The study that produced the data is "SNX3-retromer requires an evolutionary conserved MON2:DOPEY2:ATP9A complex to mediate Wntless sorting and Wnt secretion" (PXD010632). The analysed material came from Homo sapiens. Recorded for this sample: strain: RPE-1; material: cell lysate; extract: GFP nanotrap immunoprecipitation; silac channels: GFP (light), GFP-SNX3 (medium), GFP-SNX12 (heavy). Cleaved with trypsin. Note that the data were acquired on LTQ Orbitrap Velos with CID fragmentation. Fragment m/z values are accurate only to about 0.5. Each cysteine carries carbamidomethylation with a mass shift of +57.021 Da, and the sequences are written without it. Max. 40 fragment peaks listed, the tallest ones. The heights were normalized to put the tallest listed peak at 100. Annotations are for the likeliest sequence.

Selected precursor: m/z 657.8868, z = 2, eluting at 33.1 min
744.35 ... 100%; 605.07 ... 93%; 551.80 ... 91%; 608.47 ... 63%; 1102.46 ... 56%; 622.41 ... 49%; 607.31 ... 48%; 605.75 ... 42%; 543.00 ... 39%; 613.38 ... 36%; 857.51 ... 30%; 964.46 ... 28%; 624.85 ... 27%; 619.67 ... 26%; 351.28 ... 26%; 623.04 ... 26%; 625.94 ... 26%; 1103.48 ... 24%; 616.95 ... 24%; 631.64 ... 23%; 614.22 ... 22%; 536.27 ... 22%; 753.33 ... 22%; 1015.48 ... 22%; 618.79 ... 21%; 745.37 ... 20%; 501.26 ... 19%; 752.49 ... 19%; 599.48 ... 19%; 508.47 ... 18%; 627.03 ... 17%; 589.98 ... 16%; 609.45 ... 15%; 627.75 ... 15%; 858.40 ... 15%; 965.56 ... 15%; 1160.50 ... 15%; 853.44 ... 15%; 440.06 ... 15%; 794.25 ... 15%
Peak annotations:
- y3, 351.28
- y5, 536.27
- y6, 607.31
- y7, 744.35
- y8, 857.51
- y10, 1015.48
- y10 2+, 508.47
- y11, 1102.46
- y11 2+, 551.80
- y12 2+, 608.47
- b10, 964.46
- b12, 1160.50
- y12-H2O 2+, 599.48
- y7 13C, 745.37
- y8 13C, 858.40
- b10 13C, 965.56
- y11 13C, 1103.48
Call: VLSGTIHAGQPVK[Label:13C(6)15N(2)]
Estimated confidence: 99%
Chemical formula: C52[13C]6H99N15[15N]2O17; Theoretical neutral mass: 1313.7547 Da; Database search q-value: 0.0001; Source protein: 116 kDa U5 small nuclear ribonucleoprotein component (EFTUD2, Q15029); Residues: 496-508; Observed mass: 1313.759 Da; Residues whose order the peaks leave open: G4-T5, G9-Q10, P11-V12